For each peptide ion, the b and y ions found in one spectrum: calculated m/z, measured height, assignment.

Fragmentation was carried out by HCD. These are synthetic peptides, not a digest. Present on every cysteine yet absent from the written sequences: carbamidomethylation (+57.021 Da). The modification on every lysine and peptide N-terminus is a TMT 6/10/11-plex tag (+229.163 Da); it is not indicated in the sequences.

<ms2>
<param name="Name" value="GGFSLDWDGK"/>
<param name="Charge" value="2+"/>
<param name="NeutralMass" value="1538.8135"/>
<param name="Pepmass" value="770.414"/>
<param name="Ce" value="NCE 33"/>
<mz>287.1917 344.2131 376.2757 433.2972 491.2816 548.3242 578.3136 691.3976 734.4034 806.4246 849.4304 962.5145 992.5039 1049.5465 1107.5309 1196.6149 1253.6364</mz>
<intensity>0.07 0.06 0.06 1.00 0.11 0.11 0.12 0.09 0.49 0.58 0.10 0.05 0.03 0.06 0.38 0.02 0.03</intensity>
<assignment>"b1+" "b2+" "y1+" "y2+" "b3+" "y3+" "b4+" "b5+" "y4+" "b6+" "y5+" "y6+" "b7+" "y7+" "b8+" "y8+" "y9+"</assignment>
</ms2>

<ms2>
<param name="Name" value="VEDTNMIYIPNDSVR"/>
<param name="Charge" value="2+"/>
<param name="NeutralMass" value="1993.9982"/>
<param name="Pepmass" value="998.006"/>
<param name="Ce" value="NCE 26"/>
<mz>175.1190 274.1874 329.2386 361.2194 458.2812 573.3082 674.3558 687.3420 788.3987 800.4261 919.4393 963.4894 1032.5233 1076.5735 1195.5867 1207.6140 1308.6707 1321.6569 1422.7046 1537.7316 1634.7933 1666.7742</mz>
<intensity>0.24 0.04 0.37 0.79 0.27 0.91 0.10 1.00 0.14 0.23 0.29 0.39 0.48 0.18 0.40 0.09 0.79 0.07 0.55 0.13 0.21 0.14</intensity>
<assignment>"y1+" "y2+" "b1+" "y3+" "b2+" "b3+" "b4+" "y6+" "b5+" "y7+" "b6+" "y8+" "b7+" "y9+" "b8+" "y10+" "b9+" "y11+" "y12+" "y13+" "b12+" "y14+"</assignment>
</ms2>

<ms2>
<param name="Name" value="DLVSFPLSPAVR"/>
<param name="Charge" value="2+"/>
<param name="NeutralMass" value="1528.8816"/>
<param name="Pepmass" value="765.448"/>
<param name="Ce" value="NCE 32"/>
<mz>175.1190 345.1971 442.2773 458.2812 557.3496 642.3933 644.3817 739.4461 791.4501 886.5145 888.5028 973.5466 1001.5869 1072.6150 1088.6189 1185.6990 1256.7089 1355.7772</mz>
<intensity>0.84 0.95 0.31 0.89 0.87 0.05 0.56 0.92 0.80 0.26 0.07 1.00 0.22 0.55 0.41 0.45 0.10 0.20</intensity>
<assignment>"y1+" "b1+" "y4+" "b2+" "b3+" "y6+" "b4+" "y7+" "b5+" "y8+" "b6+" "y9+" "b7+" "y10+" "b8+" "y11+" "b10+" "b11+"</assignment>
</ms2>

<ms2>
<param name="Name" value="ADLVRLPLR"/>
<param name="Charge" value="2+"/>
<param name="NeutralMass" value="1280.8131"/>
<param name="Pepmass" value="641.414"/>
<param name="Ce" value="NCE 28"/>
<mz>175.1190 288.2030 301.2073 385.2558 392.7476 416.2343 433.8004 449.2896 491.3138 497.8160 498.3398 529.3184 554.3580 628.3867 654.4410 753.5094 784.4879 866.5934 897.5719 981.6204 994.6247 1107.7087</mz>
<intensity>1.00 0.03 0.18 0.23 0.19 0.78 0.68 0.07 0.08 0.03 0.21 0.22 0.18 0.16 0.03 0.04 0.16 0.30 0.10 0.06 0.03 0.63</intensity>
<assignment>"y1+" "y2+" "b1+" "y3+" "b5++" "b2+" "y7++" "b6++" "y8++" "b7++" "y4+" "b3+" "b8++" "b4+" "y5+" "y6+" "b5+" "y7+" "b6+" "y8+" "b7+" "b8+"</assignment>
</ms2>

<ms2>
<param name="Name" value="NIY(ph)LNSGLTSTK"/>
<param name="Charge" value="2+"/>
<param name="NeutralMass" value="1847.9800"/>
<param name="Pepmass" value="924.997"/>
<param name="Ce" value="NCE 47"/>
<mz>344.2131 376.2757 457.2972 477.3234 564.3555 665.4031 700.3268 778.4872 813.4109 835.5087 922.5406 927.4539</mz>
<intensity>1.00 0.20 0.32 0.08 0.08 0.04 0.11 0.01 0.02 0.01 0.01 0.02</intensity>
<assignment>"b1+" "y1+" "b2+" "y2+" "y3+" "y4+" "b3+" "y5+" "b4+" "y6+" "y7+" "b5+"</assignment>
</ms2>

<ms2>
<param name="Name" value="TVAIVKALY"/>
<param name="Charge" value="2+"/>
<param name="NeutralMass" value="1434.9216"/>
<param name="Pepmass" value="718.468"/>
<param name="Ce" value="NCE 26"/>
<mz>331.2179 430.2863 501.3234 535.8705 571.3891 614.4075 627.9311 723.4603 822.5287 935.6127 1006.6498 1105.7183</mz>
<intensity>0.10 0.12 0.10 0.21 0.31 0.13 1.00 0.11 0.12 0.09 0.14 0.12</intensity>
<assignment>"b1+" "b2+" "b3+" "b6++" "b7++" "b4+" "b8++" "y4+" "y5+" "y6+" "y7+" "y8+"</assignment>
</ms2>

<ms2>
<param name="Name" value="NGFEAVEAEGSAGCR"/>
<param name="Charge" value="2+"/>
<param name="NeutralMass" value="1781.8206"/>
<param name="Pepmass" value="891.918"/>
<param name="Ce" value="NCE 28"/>
<mz>175.1190 344.2131 401.2346 548.3030 607.2617 677.3456 748.3827 807.3414 847.4511 936.3840 976.4937 1035.4524 1047.5309 1106.4895 1176.5735 1235.5321 1320.6270 1439.6219</mz>
<intensity>0.35 0.53 0.27 0.49 0.98 1.00 0.41 0.82 0.63 0.52 0.70 0.36 0.25 0.65 0.81 0.41 0.16 0.30</intensity>
<assignment>"y1+" "b1+" "b2+" "b3+" "y6+" "b4+" "b5+" "y8+" "b6+" "y9+" "b7+" "y10+" "b8+" "y11+" "b9+" "y12+" "b11+" "y14+"</assignment>
</ms2>

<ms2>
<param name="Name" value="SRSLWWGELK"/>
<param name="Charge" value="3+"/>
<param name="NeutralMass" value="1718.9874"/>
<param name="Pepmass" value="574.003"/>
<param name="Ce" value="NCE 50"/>
<mz>237.1553 280.6713 317.2022 337.2133 376.2757 473.3033 489.3598 523.2927 551.8034 560.3354 616.3247 618.4024 673.4194 675.4238 859.4988 861.5032 1102.5995 1231.6421</mz>
<intensity>0.36 0.22 0.41 0.07 1.00 0.13 0.48 0.04 0.04 0.12 0.01 0.08 0.13 0.37 0.09 0.10 0.03 0.03</intensity>
<assignment>"b2++" "b3++" "b1+" "b4++" "y1+" "b2+" "y2+" "b6++" "b7++" "b3+" "b8++" "y3+" "b4+" "y4+" "b5+" "y5+" "b7+" "b8+"</assignment>
</ms2>

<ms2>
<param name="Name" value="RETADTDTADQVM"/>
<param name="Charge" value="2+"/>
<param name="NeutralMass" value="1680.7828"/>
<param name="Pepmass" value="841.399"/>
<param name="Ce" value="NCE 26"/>
<mz>150.0583 249.1267 377.1853 386.2713 509.7538 515.3139 560.2776 595.7961 653.3096 664.2971 687.3987 717.3389 766.8731 802.4257 880.3717 1018.5002 1190.5851 1305.6121 1433.6705</mz>
<intensity>0.03 0.06 0.03 0.01 0.20 0.02 0.02 0.05 0.88 0.04 0.01 0.99 1.00 0.16 0.04 0.09 0.02 0.05 0.02</intensity>
<assignment>"y1+" "y2+" "y3+" "b1+" "b7++" "b2+" "b8++" "b9++" "b10++" "y6+" "b4+" "b11++" "b12++" "b5+" "y8+" "b7+" "b9+" "b10+" "b11+"</assignment>
</ms2>

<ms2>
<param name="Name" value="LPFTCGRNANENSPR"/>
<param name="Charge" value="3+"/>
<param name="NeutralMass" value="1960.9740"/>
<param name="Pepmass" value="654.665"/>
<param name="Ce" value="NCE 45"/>
<mz>175.1190 272.1717 343.2543 359.2037 440.3070 473.2467 531.2918 557.7711 587.3754 602.2892 623.8318 680.8533 688.3102 688.4232 716.3322 745.3746 761.8444 787.3693 810.3708 848.4538 901.4122 905.4752</mz>
<intensity>0.48 0.31 1.00 0.11 0.09 0.23 0.03 0.03 0.23 0.07 0.02 0.05 0.03 0.08 0.10 0.03 0.02 0.12 0.09 0.04 0.16 0.03</intensity>
<assignment>"y1+" "y2+" "b1+" "y3+" "b2+" "y4+" "b7++" "y10++" "b3+" "y5+" "b9++" "b10++" "y12++" "b4+" "y6+" "b11++" "y13++" "y7+" "y14++" "b5+" "y8+" "b6+"</assignment>
</ms2>

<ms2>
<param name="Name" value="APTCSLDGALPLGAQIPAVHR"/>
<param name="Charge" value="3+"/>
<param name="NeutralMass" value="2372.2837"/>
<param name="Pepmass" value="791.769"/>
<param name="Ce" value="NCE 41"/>
<mz>175.1190 290.1717 301.2073 312.1779 398.2601 411.2463 482.2834 499.3078 579.3362 579.8408 659.3384 692.4202 700.4120 746.3704 820.4788 859.4545 891.5159 948.5374 974.4814 1031.5029 1061.6215 1102.5400 1158.6742 1215.6241 1271.7583 1399.8169 1425.7609</mz>
<intensity>0.63 0.03 0.62 0.13 0.04 0.08 0.06 0.30 1.00 0.06 0.43 0.22 0.03 0.77 0.19 0.16 0.19 0.62 0.38 0.46 0.21 0.55 1.00 0.15 0.04 0.04 0.05</intensity>
<assignment>"y1+" "y5++" "b1+" "y2+" "b2+" "y3+" "y4+" "b3+" "y5+" "y11++" "b4+" "y6+" "y14++" "b5+" "y7+" "b6+" "y8+" "y9+" "b7+" "b8+" "y10+" "b9+" "y11+" "b10+" "y12+" "y14+" "b12+"</assignment>
</ms2>

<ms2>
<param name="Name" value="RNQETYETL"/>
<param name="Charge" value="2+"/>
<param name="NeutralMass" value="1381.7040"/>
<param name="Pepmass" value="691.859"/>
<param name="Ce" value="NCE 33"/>
<mz>132.1019 233.1496 362.1922 379.2113 386.2713 429.7352 500.3142 511.2668 575.7881 626.3032 628.3728 757.4154 858.4631 1021.5264 1150.5690 1251.6167</mz>
<intensity>0.07 0.23 0.01 0.10 0.02 0.11 0.02 0.19 1.00 0.54 0.02 0.05 0.06 0.06 0.14 0.01</intensity>
<assignment>"y1+" "y2+" "y3+" "b4++" "b1+" "b5++" "b2+" "b6++" "b7++" "y5+" "b3+" "b4+" "b5+" "b6+" "b7+" "b8+"</assignment>
</ms2>

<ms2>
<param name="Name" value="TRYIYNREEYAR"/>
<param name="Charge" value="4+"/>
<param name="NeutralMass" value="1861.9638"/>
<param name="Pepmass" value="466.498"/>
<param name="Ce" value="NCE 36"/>
<mz>175.1190 244.1631 246.1561 331.2179 382.2368 399.5628 409.2194 442.5770 463.7685 469.2279 485.5912 520.7900 538.2620 539.9456 550.7596 563.6246 607.3016 667.3046 688.8333</mz>
<intensity>0.76 0.22 0.16 0.07 0.14 0.11 0.39 0.07 0.18 0.24 0.46 0.22 0.22 0.19 1.00 0.23 0.28 0.21 0.28</intensity>
<assignment>"y1+" "b2++" "y2+" "b1+" "b4++" "b7+++" "y3+" "b8+++" "b5++" "y7++" "b9+++" "b6++" "y4+" "b10+++" "y8++" "b11+++" "y9++" "y5+" "y10++"</assignment>
</ms2>

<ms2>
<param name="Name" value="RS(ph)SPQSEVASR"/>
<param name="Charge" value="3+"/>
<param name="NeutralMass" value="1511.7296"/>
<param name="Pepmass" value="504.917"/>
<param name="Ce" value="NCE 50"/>
<mz>175.1190 193.6393 262.1510 277.1385 333.1881 369.1809 386.2713 432.2565 433.2102 561.2991 648.3311 776.3897 873.4424 960.4745</mz>
<intensity>1.00 0.63 0.16 0.18 0.31 0.05 0.11 0.53 0.06 0.15 0.41 0.10 0.13 0.03</intensity>
<assignment>"y1+" "b1++" "y2+" "b2++" "y3+" "b4++" "b1+" "y4+" "b5++" "y5+" "y6+" "y7+" "y8+" "y9+"</assignment>
</ms2>